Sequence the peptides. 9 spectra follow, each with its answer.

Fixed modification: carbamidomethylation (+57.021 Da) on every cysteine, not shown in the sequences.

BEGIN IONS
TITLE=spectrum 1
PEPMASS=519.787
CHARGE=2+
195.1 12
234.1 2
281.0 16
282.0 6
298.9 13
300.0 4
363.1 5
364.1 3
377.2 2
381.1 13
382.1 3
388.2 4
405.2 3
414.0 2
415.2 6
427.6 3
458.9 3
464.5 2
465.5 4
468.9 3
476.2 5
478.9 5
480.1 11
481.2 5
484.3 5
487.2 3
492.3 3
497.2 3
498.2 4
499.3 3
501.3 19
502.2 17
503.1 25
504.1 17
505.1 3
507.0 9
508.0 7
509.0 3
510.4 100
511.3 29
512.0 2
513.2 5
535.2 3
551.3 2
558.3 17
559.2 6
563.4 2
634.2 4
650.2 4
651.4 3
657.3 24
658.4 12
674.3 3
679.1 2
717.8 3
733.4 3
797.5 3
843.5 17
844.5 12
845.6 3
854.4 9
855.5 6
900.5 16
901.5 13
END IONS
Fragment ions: {"388.2": "y3 +VNR", "487.2": "y4 +V", "558.3": "y5 +A", "657.3": "y6 +V", "843.5": "y7 +W", "900.5": "y8 +G", "195.1": "b2 +HG", "381.1": "b3 +W", "480.1": "b4 +V", "551.3": "b5 +A", "650.2": "b6 +V", "363.1": "b3-H2O", "510.4": "precursor-H2O++", "382.1": "b3 isotope", "559.2": "y5 isotope", "658.4": "y6 isotope", "844.5": "y7 isotope"}
Candidate: HGWVAVVNR via the M+1 peak (very high)

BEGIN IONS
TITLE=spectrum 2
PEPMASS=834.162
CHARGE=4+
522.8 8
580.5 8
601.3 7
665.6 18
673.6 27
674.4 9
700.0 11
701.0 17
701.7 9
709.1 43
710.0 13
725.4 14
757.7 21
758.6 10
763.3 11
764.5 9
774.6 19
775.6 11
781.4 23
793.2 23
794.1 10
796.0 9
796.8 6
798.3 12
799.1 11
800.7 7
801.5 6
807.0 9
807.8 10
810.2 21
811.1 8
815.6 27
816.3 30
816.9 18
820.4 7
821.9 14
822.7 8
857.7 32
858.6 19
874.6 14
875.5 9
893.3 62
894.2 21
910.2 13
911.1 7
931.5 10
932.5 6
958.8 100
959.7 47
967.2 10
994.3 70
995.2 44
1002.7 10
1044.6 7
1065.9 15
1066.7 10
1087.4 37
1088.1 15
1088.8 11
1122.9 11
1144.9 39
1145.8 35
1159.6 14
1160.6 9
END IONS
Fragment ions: {"798.3": "y7", "665.6": "y12++", "793.2": "y15++ +ALA", "857.7": "y16++ +E", "893.3": "y17++ +A", "958.8": "y18++ +M", "994.3": "y19++ +A", "1087.4": "y20++ +W", "1144.9": "y21++ +D", "820.4": "y23+++ +GL", "601.3": "b5", "931.5": "b9", "1044.6": "b10 +L", "522.8": "b10++", "1159.6": "b11 +D", "580.5": "b11++", "673.6": "b12++ +W", "709.1": "b13++ +A", "774.6": "b14++ +M", "810.2": "b15++ +A", "910.2": "b17++ +EA", "781.4": "y7-NH3", "932.5": "b9 isotope", "1160.6": "b11 isotope"}
Candidate: RAMIESGEGLDWAMAEALAFATLVSEGNHVR via the M+2 peak (high)

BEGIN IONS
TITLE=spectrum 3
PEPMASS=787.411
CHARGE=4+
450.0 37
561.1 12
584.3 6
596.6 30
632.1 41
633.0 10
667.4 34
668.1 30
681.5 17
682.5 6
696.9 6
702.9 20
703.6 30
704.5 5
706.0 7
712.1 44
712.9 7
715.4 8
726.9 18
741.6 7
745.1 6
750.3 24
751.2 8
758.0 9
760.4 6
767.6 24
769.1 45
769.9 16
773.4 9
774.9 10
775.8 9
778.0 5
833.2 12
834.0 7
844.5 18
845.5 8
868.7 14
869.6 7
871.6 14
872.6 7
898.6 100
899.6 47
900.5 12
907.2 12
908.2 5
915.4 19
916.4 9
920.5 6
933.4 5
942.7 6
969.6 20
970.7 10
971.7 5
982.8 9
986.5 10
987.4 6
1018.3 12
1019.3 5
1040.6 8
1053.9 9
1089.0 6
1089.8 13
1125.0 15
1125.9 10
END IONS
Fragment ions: {"898.6": "y10", "450.0": "y10++", "969.6": "y11 +A", "1040.6": "y12 +A", "706.0": "y16++", "741.6": "y17++ +A", "871.6": "y19++ +EM", "907.2": "y20++ +A", "942.7": "y21++ +A", "681.5": "b6", "920.5": "b9 +PAA", "596.6": "b12++ +AEA", "632.1": "b13++ +A", "833.2": "b17++", "868.7": "b18++ +A", "982.8": "b20++ +EV", "1018.3": "b21++ +A", "1053.9": "b22++ +A", "1125.0": "b24++ +AA", "682.5": "b6 isotope", "899.6": "y10 isotope", "970.7": "y11 isotope"}
Candidate: IVVQLQPAAAEAAAAEMAEVAAAAPPAAAGAESK via the M+1 peak (high)

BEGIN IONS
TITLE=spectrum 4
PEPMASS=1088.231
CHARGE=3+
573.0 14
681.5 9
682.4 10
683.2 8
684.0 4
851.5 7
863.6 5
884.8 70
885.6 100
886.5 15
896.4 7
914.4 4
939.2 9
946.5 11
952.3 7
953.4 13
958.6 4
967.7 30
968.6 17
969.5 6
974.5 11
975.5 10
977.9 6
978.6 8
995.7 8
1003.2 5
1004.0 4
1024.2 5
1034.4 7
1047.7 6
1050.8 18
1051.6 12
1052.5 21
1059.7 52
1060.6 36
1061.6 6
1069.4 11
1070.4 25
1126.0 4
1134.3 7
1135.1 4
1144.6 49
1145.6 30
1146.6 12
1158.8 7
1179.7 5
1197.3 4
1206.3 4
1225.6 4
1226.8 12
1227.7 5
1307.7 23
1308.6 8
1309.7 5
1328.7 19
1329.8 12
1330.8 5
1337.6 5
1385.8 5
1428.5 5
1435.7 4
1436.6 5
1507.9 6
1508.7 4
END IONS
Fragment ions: {"851.5": "y9", "1047.7": "y11 +PV", "1144.6": "y12 +P", "573.0": "y12++", "1307.7": "y13 +Y", "1435.7": "y14 +Q", "939.2": "y19++", "967.7": "y20++ +G", "1024.2": "y21++ +I", "1052.5": "y22++ +G", "1134.3": "y23++ +Y", "896.4": "b8", "995.7": "b9 +V", "1158.8": "b10 +Y", "1328.7": "b12 +GI", "1385.8": "b13 +G", "863.6": "b17++", "1059.7": "b20++ +TQY", "1206.3": "b23++ +PPV", "1050.8": "b20-H2O++", "1145.6": "y12 isotope", "1308.6": "y13 isotope", "1329.8": "b12 isotope"}
Candidate: TELTRPVVVYGIGPDGATQYPPVYVAAGDGAK via the M+1 peak (high)

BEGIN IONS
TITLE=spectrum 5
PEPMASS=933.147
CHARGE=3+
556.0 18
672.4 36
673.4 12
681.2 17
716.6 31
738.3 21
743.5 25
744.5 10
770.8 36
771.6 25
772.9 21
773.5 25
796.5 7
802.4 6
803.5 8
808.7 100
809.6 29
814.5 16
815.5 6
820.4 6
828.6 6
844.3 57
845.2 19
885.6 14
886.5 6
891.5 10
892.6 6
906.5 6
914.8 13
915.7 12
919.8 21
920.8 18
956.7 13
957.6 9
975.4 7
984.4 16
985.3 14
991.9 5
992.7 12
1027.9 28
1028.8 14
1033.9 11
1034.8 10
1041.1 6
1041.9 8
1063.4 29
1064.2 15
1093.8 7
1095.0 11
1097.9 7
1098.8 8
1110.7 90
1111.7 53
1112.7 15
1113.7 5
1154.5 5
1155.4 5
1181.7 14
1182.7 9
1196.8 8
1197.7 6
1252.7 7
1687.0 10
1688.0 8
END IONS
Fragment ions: {"672.4": "y6", "743.5": "y7 +A", "814.5": "y8 +A", "885.6": "y9 +A", "1110.7": "y12 +PGA", "556.0": "y12++", "1181.7": "y13 +A", "1252.7": "y14 +A", "820.4": "b9", "891.5": "b10 +A", "681.2": "b15++", "716.6": "b16++ +A", "772.9": "b17++ +I", "808.7": "b18++ +A", "1687.0": "b19 +A", "844.3": "b19++", "1027.9": "b24++", "1063.4": "b25++ +A", "796.5": "y8-H2O", "802.4": "b9-H2O", "803.5": "b9-NH3", "956.7": "b22++ or y10", "673.4": "y6 isotope", "744.5": "y7 isotope", "815.5": "y8 isotope", "886.5": "y9 isotope", "1182.7": "y13 isotope", "1688.0": "b19 isotope"}
Candidate: TFGVDASAAAPVAMAAIAAPGAAAAPAVEEK via the M+1 peak (high)

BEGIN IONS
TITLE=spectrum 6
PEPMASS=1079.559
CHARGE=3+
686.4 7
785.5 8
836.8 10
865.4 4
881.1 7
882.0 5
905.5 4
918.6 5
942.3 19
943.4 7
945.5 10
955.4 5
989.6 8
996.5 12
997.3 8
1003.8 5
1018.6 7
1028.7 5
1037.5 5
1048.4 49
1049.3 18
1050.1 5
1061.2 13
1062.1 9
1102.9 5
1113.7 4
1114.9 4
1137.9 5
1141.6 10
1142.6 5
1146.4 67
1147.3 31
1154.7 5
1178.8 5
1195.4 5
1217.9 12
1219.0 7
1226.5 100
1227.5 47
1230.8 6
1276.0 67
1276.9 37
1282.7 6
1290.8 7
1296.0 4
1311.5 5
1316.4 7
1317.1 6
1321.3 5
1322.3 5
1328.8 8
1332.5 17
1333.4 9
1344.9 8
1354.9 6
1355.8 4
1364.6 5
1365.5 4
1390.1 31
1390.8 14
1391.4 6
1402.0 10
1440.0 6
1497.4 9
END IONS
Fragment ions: {"918.6": "y8", "989.6": "y9 +A", "1230.8": "y11 +QI", "942.3": "y18++", "1048.4": "y20++ +PD", "1146.4": "y22++ +PV", "1226.5": "y23++ +C", "1276.0": "y24++ +V", "1332.5": "y25++ +I", "1390.1": "y26++ +D", "686.4": "b6", "785.5": "b7 +V", "945.5": "b8 +C", "1141.6": "b10 +PV", "1316.4": "b25++", "1142.6": "b10 isotope"}
Candidate: GWDVDIVCPVPDGSRPAAIQIAAELGLPYR via the M+1 peak (high); else GWDVDIVCPVPDGSRPAAIQ(deam)IAAELGLPYR (very low)

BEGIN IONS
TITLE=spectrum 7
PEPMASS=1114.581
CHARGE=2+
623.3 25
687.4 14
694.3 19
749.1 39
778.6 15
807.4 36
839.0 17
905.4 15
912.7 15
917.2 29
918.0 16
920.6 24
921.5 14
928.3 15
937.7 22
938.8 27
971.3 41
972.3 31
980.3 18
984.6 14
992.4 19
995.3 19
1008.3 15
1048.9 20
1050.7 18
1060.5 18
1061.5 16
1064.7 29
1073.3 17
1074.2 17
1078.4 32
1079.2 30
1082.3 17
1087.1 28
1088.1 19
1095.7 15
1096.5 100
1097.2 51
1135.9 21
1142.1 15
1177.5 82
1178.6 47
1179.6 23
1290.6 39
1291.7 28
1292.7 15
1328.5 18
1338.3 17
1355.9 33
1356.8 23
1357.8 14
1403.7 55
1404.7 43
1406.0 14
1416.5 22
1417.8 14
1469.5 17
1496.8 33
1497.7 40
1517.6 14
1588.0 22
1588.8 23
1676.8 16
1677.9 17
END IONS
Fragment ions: {"992.4": "y8", "1177.5": "y10 +GQ", "1290.6": "y11 +I", "1403.7": "y12 +I", "1588.0": "y14 +AI", "937.7": "b9", "1050.7": "b10 +I", "623.3": "b6-NH3", "694.3": "b7-NH3", "807.4": "b8-NH3", "920.6": "b9-NH3", "921.5": "b9-NH3 isotope", "1178.6": "y10 isotope", "1291.7": "y11 isotope", "1404.7": "y12 isotope", "1588.8": "y14 isotope"}
Candidate: QIANNVAIIIGQQEEM(ox)NAVR via the M+1 peak (high)

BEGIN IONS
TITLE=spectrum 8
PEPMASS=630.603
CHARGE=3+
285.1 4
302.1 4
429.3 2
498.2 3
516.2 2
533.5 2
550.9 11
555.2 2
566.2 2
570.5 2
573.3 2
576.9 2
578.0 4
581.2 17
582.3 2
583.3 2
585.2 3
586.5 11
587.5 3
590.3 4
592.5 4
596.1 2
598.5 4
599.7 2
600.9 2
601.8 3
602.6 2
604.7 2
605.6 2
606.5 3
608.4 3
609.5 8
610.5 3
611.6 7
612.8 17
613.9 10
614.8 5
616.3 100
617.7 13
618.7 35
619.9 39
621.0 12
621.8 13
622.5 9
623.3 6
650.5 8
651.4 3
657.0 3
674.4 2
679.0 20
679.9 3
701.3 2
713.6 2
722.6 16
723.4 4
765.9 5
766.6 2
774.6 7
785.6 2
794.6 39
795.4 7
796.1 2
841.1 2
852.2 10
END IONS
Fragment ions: {"550.9": "y12++", "586.5": "y13++ +A", "621.8": "y14++ +A", "650.5": "y15++ +G", "679.0": "y16++ +G", "722.6": "y17++ +S", "765.9": "y18++ +S", "794.6": "y19++ +G", "852.2": "y20++ +D", "302.1": "b2 +WD", "590.3": "b6", "612.8": "y14-H2O++"}
Candidate: WDGSSGGAAGNANSSSGGHGR via the M+1 peak (very high)

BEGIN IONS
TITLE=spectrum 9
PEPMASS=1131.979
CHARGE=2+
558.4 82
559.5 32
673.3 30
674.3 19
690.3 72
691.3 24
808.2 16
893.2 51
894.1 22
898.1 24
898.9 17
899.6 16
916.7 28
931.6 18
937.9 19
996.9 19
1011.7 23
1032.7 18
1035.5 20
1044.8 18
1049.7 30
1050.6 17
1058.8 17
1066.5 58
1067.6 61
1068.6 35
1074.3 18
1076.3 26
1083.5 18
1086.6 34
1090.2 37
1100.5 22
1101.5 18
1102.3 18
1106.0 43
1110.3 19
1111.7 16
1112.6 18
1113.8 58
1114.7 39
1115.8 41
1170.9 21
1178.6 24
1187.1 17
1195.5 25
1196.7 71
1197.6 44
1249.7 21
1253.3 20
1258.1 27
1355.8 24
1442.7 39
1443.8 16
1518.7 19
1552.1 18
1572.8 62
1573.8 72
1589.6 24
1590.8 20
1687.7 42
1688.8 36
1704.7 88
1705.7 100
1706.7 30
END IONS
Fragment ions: {"558.4": "y5", "1067.6": "y9", "1196.7": "y10 +E", "1572.8": "y13 +NFD", "1687.7": "y14 +D", "690.3": "b5", "1066.5": "b8 +NFD", "1195.5": "b9 +E", "1518.7": "b11 +CY", "1589.6": "b12 +A", "1704.7": "b13 +D", "673.3": "y6 or b5-NH3", "1178.6": "y10-H2O or b9-NH3", "559.5": "y5 isotope", "691.3": "b5 isotope", "1068.6": "y9 isotope", "1197.6": "y10 isotope", "1573.8": "y13 isotope", "1688.8": "y14 isotope", "1705.7": "b13 isotope"}
Candidate: CREEDNFDECYADGQILK via the M+1 peak (very high)

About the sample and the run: Species: Chlamydomonas reinhardtii. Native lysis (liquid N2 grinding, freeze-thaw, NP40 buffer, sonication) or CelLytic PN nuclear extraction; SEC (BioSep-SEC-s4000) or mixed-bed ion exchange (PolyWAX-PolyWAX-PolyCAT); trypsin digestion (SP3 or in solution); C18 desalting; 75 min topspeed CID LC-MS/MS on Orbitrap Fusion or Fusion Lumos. Protein cleavage by trypsin. Fragment masses are of low resolution, good to about 0.5 m/z.